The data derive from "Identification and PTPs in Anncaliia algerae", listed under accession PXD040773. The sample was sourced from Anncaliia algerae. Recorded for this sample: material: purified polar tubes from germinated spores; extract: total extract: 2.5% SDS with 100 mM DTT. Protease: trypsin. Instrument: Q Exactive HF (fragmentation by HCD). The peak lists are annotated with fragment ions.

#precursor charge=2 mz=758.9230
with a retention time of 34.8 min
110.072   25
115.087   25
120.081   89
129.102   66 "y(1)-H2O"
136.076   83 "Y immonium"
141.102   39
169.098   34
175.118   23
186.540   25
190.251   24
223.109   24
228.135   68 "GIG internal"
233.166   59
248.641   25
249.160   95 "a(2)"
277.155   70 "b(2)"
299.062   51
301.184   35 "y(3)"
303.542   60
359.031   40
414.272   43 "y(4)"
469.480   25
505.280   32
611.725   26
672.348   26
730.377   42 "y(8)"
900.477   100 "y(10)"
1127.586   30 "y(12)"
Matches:
#1 YIINIGIGGSDLGPK (0.90)
Chemical formula: C69H113N17O21
Calculated mass: 1515.8297 Da
Precursor error: +1.2 ppm
Matched intensity: 49%
Backbone bonds with an ion: 6 of 14
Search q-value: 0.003
Measured neutral mass: 1515.831 Da
Order not fixed by the main ion series: Y1-I2, N4-I5, G6-I7, G8-D11, G13-K15